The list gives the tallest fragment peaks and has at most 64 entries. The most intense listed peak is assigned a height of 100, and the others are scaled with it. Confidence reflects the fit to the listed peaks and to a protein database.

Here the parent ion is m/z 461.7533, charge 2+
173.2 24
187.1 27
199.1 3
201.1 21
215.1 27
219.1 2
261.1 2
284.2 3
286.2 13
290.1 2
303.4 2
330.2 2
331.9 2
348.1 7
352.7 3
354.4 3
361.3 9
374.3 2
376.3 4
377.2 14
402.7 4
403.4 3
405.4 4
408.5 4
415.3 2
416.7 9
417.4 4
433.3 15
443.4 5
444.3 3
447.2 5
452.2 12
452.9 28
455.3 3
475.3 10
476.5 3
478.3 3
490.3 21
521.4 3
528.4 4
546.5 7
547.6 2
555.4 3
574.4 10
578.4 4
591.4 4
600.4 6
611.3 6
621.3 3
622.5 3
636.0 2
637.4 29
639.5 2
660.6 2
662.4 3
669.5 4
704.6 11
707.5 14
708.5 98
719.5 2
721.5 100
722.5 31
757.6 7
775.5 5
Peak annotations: a2 = 187.1, b2 = 215.1, b3 = 286.2, y2 = 290.1, y3 = 377.2, b4-H2O = 415.3, b4 = 433.3, p-H2O^2 = 452.9, y4 = 490.3, b5-H2O = 528.4, b5 = 546.5, b5 M+1 = 547.6, y5 = 637.4, y6 = 708.5
What it could be:
#1 TLAFISDR, 0.99
Formula: C41H67N11O13; Theoretical neutral mass: 921.4920 Da; Precursor mass error: +0.1 ppm; Bonds covered: 5 of 7; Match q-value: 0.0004; Taxon: Bacillus subtilis

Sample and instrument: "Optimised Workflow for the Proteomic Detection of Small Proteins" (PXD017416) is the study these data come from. The sample analysed here came from Bacillus subtilis subsp. subtilis str. 168. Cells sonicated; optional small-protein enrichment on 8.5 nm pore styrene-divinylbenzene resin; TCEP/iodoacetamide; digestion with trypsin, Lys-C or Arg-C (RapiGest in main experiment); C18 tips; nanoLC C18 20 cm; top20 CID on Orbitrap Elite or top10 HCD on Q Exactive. Enzymatic digestion was performed using trypsin. Fragmentation was done with CID. Fragments were measured at unit resolution, so match them within 0.5 m/z.